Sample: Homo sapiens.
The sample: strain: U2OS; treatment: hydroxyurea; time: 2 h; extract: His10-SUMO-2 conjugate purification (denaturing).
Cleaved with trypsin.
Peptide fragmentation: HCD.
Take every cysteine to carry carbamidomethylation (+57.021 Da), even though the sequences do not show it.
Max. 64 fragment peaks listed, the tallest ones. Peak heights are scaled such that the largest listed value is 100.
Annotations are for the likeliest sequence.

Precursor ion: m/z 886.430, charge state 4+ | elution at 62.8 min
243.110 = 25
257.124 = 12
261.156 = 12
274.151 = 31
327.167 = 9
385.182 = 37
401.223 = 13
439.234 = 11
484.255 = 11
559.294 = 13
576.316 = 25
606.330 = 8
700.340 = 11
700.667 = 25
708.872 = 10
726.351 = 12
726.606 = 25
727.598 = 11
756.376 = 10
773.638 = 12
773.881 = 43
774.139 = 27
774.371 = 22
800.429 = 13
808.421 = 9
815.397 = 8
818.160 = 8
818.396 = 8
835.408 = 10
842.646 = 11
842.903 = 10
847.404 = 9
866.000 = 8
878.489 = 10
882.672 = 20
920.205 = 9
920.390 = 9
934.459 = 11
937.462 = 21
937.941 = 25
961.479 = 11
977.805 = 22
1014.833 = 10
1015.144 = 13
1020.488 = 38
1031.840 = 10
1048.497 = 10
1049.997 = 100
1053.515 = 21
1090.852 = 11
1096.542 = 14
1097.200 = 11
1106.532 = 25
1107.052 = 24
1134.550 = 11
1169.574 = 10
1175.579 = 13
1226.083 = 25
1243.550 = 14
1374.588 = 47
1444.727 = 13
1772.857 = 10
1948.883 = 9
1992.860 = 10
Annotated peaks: y2 +NK at 261.156 | y5 +PFA at 576.316 | y13^2+ at 773.881 | y15 +PE at 1772.857 | y18^2+ +PQT at 1049.997 | y18^3+ at 700.340 | y26^3+ at 1020.488 | y27^3+ +V at 1053.515 | b3 +AAN at 257.124 | b4 +Q at 385.182 | b5 +V at 484.255 | b13 at 1444.727 | b15^2+ +PQ at 835.408 | b17^2+ +TP at 934.459 | b20^2+ +ETN at 1106.532 | y5-17 at 559.294 | internal PQT at 327.167
Best hit: AANQVEETLHTHLPQTPETNFRDSSYPFANK - high
PTMs: none
Molecular formula: C155H232N44O52
Order not shown by the fragments: A1-N3, E6-L13, P14-Q15, T19-N20, F21-Y26, P27-A29, N30-K31